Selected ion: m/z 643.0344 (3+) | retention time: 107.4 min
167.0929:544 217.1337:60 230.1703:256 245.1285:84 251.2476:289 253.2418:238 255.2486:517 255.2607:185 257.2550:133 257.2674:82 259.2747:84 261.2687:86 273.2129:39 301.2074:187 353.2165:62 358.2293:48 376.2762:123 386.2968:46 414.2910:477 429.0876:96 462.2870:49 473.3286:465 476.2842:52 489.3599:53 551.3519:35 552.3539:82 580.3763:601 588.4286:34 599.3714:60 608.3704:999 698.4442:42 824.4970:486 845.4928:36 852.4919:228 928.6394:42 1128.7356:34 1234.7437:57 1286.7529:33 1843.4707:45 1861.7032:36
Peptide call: [+229.1629]-ALH[+57.0215]PFVMGSEVPK[+229.1629], favoured
Peak assignments:
| m/z | ion |
|---|---|
| 217.1337 | internal-PF-CO |
| 230.1703 | cleaved tag |
| 245.1285 | internal-PF |
| 273.2129 | a1 |
| 301.2074 | b1 |
| 353.2165 | b4++ |
| 376.2762 | y1 |
| 386.2968 | a2 |
| 414.2910 | b2 |
| 473.3286 | y2 |
| 476.2842 | b6++ |
| 580.3763 | a3 |
| 608.3704 | b3 |
| 824.4970 | a5 |
| 845.4928 | y6 |
| 852.4919 | b5 |

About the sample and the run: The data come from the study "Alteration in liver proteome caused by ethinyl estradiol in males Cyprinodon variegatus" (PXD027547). Species: Cyprinodon variegatus. The protease here was trypsin. Instrument = LTQ Orbitrap Elite.